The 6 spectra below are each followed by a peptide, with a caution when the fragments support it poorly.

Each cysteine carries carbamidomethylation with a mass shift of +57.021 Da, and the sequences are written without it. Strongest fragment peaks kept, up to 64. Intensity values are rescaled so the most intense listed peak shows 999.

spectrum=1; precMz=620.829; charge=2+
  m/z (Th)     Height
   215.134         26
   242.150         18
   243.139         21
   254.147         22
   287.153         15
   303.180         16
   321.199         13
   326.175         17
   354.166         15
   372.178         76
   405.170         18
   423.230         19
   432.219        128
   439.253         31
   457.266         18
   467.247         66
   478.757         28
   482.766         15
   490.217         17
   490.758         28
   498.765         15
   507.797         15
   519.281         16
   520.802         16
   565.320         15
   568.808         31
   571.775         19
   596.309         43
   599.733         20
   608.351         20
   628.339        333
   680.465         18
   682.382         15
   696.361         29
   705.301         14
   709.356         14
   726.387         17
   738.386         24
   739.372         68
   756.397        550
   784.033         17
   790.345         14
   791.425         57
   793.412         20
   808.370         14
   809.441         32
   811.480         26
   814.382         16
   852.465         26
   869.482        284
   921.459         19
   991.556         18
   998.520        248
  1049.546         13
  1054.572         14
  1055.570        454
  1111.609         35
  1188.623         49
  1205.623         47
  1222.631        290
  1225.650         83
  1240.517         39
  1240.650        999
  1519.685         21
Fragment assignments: y6 = 628.339 | y7 = 756.397 | y8 = 869.482 | y10 = 1111.609 | b3 = 372.178 | y7-H2O = 738.386 | y7-NH3 = 739.372 | y8-NH3 = 852.465 | b3-H2O = 354.166 | b4-H2O = 467.247 | precursor = 1240.650
Peptide matches:
1. EELIQELGPGR, likely
2. LQ[+0.9840]EIEK[+86.0368]EHK, unlikely

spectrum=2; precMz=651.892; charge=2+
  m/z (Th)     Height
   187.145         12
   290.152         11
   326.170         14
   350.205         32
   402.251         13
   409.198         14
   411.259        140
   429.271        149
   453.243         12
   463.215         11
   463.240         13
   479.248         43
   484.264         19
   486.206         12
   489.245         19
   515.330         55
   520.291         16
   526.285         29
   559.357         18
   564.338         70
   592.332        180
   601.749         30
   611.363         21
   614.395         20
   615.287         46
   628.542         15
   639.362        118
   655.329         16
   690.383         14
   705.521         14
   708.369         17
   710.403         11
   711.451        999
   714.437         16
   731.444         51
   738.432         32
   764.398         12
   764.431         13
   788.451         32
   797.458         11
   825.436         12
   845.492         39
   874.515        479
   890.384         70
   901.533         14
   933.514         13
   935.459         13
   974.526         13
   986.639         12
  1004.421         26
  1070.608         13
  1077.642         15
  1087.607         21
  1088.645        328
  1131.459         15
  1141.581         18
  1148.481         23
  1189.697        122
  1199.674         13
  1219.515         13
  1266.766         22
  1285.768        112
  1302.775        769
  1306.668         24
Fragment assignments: y3 = 402.251 | y4 = 515.330 | y5 = 614.395 | y6 = 711.451 | y7 = 874.515 | y8 = 1088.645 | y9 = 1189.697 | b3 = 429.271 | b4 = 592.332 | b6 = 788.451 | b7 = 901.533 | b3-H2O = 411.259 | a2 = 187.145 | a4 = 564.338 | precursor = 1302.775 | int TK[+86.0368]Y = 479.248
Peptide matches:
1. ITK[+86.0368]YPVLINR, probable
Modifications: hydroxyisobutyrylation on K3; Theoretical neutral mass: 1301.7707 Da; Protein: Rho guanine nucleotide exchange factor 2 (Arhgef2, Q60875); Position in protein: 392-401; Protein's organism: Mus musculus

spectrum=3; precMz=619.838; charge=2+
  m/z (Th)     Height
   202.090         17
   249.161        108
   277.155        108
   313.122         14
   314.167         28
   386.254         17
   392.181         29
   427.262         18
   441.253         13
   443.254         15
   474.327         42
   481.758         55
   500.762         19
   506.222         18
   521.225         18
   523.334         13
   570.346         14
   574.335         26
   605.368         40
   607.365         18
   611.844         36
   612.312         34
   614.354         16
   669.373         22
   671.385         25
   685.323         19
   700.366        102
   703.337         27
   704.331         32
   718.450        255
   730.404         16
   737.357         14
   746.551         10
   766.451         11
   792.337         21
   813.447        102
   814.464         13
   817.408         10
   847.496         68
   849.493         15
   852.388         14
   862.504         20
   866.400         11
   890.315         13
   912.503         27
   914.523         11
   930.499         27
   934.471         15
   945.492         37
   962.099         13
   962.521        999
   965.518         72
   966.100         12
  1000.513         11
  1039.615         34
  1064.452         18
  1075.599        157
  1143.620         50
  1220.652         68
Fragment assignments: y3 = 474.327 | y4 = 605.368 | y5 = 718.450 | y6 = 847.496 | y7 = 962.521 | y7++ = 481.758 | y8 = 1075.599 | b2 = 277.155 | b3 = 392.181 | b4 = 521.225 | y7-NH3 = 945.492 | a2 = 249.161
Peptide matches:
1. YLDELMK[+86.0368]LK, likely
2. YLDELMKLK[+86.0368], unlikely
Same sequence; the site is what is uncertain.
Protein: Ras GTPase-activating-like protein IQGAP1 (Iqgap1, Q9JKF1); Position in protein: 497-505; Protein's organism: Mus musculus

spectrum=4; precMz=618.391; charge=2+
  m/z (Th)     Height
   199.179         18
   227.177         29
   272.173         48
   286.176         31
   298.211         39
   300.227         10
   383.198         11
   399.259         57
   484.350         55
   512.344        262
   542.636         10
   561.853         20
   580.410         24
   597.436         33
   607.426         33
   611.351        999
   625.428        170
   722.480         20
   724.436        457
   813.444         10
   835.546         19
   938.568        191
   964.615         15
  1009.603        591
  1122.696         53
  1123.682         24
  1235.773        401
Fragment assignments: y2 = 272.173 | y5 = 611.351 | y6 = 724.436 | y7 = 938.568 | y8 = 1009.603 | y9 = 1122.696 | y9++ = 561.853 | b2 = 227.177 | b3 = 298.211 | b4 = 512.344 | b5 = 625.428 | b6 = 722.480 | b8 = 964.615 | y3-H2O = 383.198 | b5-H2O = 607.426 | a2 = 199.179 | a4 = 484.350 | a5 = 597.436 | precursor = 1235.773 | int AK[+86.0368] = 286.176 | int LAK[+86.0368] = 399.259
Peptide matches:
1. ILAK[+86.0368]LPIEPR, probable
Modifications: hydroxyisobutyrylation on K4; Theoretical neutral mass: 1234.7649 Da; Protein: ATP-dependent RNA helicase A (Dhx9, O70133); Position in protein: 856-865; Protein's organism: Mus musculus

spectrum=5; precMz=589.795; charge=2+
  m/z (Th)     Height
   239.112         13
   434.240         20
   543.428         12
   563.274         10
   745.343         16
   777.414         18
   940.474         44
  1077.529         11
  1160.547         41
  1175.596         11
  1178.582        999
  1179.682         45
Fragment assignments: y3 = 434.240 | y4 = 563.274 | y5 = 777.414 | y6 = 940.474 | y7 = 1077.529 | b2 = 239.112 | b5 = 745.343 | precursor = 1178.582
Peptide matches:
1. THYK[+86.0368]ETWK, possible

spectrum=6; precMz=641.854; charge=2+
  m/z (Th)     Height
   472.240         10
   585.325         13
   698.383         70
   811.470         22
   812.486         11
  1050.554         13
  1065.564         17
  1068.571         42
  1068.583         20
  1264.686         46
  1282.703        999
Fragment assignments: y5 = 698.383 | y6 = 811.470 | y8 = 1068.571 | b4 = 472.240 | b5 = 585.325 | b8 = 1065.564 | y8-H2O = 1050.554 | precursor = 1282.703
Peptide matches:
1. TIEQIHK[+86.0368]EAK, possible

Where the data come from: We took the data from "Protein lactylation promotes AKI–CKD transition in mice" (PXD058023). Sample origin: Mus musculus. The protease used was trypsin. The data come from timsTOF Pro. Processing: isotope clusters collapsed and converted to charge 1; other peaks left as measured.